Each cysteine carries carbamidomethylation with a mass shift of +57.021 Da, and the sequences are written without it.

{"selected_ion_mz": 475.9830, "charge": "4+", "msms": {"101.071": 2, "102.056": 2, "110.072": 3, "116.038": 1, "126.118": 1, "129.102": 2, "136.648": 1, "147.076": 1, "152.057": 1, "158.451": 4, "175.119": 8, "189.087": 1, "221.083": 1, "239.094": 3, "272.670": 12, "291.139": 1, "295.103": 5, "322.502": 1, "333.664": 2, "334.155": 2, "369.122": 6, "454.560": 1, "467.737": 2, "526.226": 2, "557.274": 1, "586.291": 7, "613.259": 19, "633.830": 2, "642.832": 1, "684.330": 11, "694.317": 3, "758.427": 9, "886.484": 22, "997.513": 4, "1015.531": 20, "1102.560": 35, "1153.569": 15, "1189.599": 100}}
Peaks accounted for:
imm. Q 101.071
imm. E 102.056
imm. H 110.072
y1 175.119
y4²⁺ 272.670
b5 526.226
y10-H2O²⁺ 586.291
b6 613.259
b7-H2O 694.317
y6 758.427
y7 886.484
y8-H2O 997.513
y8 1015.531
y9 1102.560
y10 1189.599
Peptide call: ATHTDSVSSEQVDNVRR
Match probability: 99%
Not ruled out: none found
Elemental formula: C75H125N27O31; Theoretical neutral mass: 1899.9035 Da; Explained intensity: 78%; Backbone bonds with an ion: 9 of 16; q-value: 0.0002

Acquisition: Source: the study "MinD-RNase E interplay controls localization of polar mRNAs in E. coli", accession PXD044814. Taxon: Escherichia coli. Recorded for this sample: strain: chi1488 (minicell-producing); material: minicells (cell poles); extract: anti-GFP pull-down of MS2-GFP-bound RNA, on-bead tryptic digest. Protease: trypsin. Spectra from Q Exactive Plus. Note that fragments of known charge are reported as if singly charged.